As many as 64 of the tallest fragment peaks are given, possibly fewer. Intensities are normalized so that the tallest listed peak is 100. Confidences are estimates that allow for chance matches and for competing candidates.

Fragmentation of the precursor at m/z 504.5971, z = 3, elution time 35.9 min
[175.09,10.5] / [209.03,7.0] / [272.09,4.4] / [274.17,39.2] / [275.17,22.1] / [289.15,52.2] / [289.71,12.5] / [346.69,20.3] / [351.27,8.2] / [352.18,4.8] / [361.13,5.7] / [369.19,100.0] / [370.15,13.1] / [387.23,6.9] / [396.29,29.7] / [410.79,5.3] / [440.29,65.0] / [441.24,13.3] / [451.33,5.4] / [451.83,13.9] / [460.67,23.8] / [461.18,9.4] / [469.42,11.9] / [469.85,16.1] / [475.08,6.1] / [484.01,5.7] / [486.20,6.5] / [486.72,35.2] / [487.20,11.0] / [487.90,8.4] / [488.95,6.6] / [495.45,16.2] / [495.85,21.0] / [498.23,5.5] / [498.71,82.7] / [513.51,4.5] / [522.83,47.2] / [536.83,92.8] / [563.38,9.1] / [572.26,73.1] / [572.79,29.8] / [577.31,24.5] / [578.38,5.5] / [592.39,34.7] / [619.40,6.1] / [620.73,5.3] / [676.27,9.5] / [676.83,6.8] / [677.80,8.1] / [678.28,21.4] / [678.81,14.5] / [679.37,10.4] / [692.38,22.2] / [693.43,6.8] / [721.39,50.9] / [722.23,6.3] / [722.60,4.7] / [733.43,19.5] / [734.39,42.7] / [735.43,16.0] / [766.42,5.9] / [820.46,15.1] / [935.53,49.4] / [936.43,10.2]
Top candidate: (tmtpro)-SAEEVDHAPPR
Conf.: confident, 99%
Mods: a TMTpro tag on the N-terminus
Calculated monoisotopic mass: 1510.7701 Da
Share of listed intensity explained: 62%
Bond coverage: 8 of 10
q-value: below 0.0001
Neutral mass: 1510.769 Da
Ions assigned: y1 +R at 175.09, y2 +P at 272.09, y3 +P at 369.19, y4 +A at 440.29, y5 +H at 577.31, y5^2+ at 289.15, y6 +D at 692.38, y6^2+ at 346.69, y7^2+ +V at 396.29, y8^2+ +E at 460.67, b3 +(tmtpro)-SAE at 592.39, b4 +E at 721.39, b5 +V at 820.46, b5^2+ at 410.79, b6 +D at 935.53, b7^2+ +H at 536.83, b8^2+ +A at 572.26, y3-H2O at 351.27, y7-H2O^2+ at 387.23, y8-H2O^2+ at 451.83, b8-H2O^2+ at 563.38, prec-H2O^3+ at 498.71, y3 13C at 370.15, y4 13C at 441.24, y5 13C at 578.38, b4 13C at 722.23, b6 13C at 936.43

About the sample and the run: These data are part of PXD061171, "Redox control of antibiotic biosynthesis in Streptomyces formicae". Species sampled: Streptomyces formicae. Proteins were digested with trypsin. The peptide ions were fragmented by CID; the mass spectrometer was Orbitrap Eclipse. Fragments were measured at unit resolution, so match them within 0.5 m/z.